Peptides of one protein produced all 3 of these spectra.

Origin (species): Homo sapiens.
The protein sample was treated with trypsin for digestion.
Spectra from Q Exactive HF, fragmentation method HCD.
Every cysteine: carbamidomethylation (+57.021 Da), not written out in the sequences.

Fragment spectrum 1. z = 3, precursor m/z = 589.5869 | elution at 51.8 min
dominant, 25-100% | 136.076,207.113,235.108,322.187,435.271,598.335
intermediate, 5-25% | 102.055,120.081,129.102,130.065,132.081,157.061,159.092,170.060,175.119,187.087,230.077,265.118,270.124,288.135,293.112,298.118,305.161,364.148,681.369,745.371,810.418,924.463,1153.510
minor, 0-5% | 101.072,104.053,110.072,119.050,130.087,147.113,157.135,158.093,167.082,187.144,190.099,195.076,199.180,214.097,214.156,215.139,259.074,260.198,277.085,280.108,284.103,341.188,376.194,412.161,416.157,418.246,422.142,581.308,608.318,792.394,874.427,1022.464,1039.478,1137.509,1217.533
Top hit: AYEWNDNEM[Oxidation]YLFR (confidence 99%)
Identified fragments:
136.076: imm(Y)
207.113: a2+
598.335: y4+
322.187: y2+
235.108: b2+
435.271: y3+
175.119: y1+
159.092: imm(W)
681.369: y5-CH4SO+
102.055: imm(E)
745.371: y5+
810.418: y6-CH4SO+
305.161: y2-NH3+
293.112: int YE
364.148: b3+
120.081: imm(F)
230.077: int ND
265.118: int YE-CO
924.463: y7-CH4SO+
1039.478: y8-CH4SO+
416.157: int WND
581.308: y4-NH3+
104.053: imm(M)
1217.533: y9+
418.246: y3-NH3+
158.093: y1-NH3+
259.074: int EM[Oxidation]-H2O
277.085: int EM[Oxidation]

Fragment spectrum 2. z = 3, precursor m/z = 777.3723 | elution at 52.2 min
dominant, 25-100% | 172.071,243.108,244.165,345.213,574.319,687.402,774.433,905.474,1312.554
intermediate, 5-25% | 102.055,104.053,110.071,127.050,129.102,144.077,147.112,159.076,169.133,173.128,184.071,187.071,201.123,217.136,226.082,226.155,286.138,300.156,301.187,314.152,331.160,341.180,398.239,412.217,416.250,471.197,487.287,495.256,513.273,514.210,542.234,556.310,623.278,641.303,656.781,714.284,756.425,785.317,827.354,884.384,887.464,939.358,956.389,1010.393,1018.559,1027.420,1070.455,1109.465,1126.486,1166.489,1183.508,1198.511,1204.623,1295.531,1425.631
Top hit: NGANEGFHEAVGEIMSLSAATPK (confidence 99%)
Identified fragments:
244.165: y2+
774.433: y8+
905.474: y9+
574.319: y6+
172.071: b2+
345.213: y3+
243.108: b3+
1312.554: b13+
687.402: y7+
1027.420: b10+
1204.623: y12+
226.082: b3-NH3+
147.112: y1+
104.053: imm(M)
187.071: int EG
110.071: imm(H)
956.389: b9+
1126.486: b11+
487.287: y5+
102.055: imm(E)
226.155: y2-H2O+
1295.531: b13-NH3+
656.781: b13++
144.077: a2+
398.239: y4-H2O+
1010.393: b10-NH3+
1018.559: y10+
129.102: y1-H2O+
756.425: y8-H2O+
939.358: b9-NH3+
887.464: y9-H2O+
1183.508: b12+
300.156: int EAV
159.076: int SA
1109.465: b11-NH3+
514.210: b10++
286.138: int VGE
556.310: y6-H2O+
471.197: int EGFH
173.128: int SL-CO
416.250: y4+
331.160: int SAAT
1166.489: b12-NH3+
341.180: int AATP
201.123: int SL
1425.631: b14+

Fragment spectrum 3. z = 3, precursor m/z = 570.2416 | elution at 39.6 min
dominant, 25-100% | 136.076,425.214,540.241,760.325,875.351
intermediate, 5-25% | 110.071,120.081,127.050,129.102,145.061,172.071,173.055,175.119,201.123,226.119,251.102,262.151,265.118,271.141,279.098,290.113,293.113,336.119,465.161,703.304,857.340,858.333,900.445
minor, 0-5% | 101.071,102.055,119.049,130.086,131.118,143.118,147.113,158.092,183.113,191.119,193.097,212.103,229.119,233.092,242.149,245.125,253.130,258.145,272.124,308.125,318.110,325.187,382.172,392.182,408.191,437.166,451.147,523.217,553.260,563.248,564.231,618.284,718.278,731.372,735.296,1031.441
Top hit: GDYEVNGVDGYDYSR (confidence 99%)
Identified fragments:
136.076: imm(Y)
875.351: y7+
425.214: y3+
540.241: y4+
760.325: y6+
293.113: int YE
175.119: y1+
703.304: y5+
858.333: y7-NH3+
251.102: int YS
336.119: b3+
173.055: b2+
145.061: a2+
262.151: y2+
271.141: int VNG
201.123: int EV-CO
279.098: int DY
465.161: b4+
857.340: y7-H2O+
265.118: int YE-CO
172.071: int NG
245.125: y2-NH3+
158.092: y1-NH3+
102.055: imm(E)
437.166: a4+
408.191: y3-NH3+
392.182: int YEV
308.125: a3+
564.231: b5+
735.296: b7+
229.119: int EV
523.217: y4-NH3+
1031.441: y9+
233.092: int YS-H2O
272.124: int GVD
451.147: int DGYD
318.110: b3-H2O+

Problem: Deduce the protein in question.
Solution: Angiotensin-converting enzyme 2 (ACE2, Q9BYF1).

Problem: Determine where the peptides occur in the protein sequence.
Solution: GDYEVNGVDGYDYSR (205-219), NGANEGFHEAVGEIMSLSAATPK (394-416), AYEWNDNEMYLFR (632-644).

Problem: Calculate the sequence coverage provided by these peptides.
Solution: Covered residues: 51/805 (6%).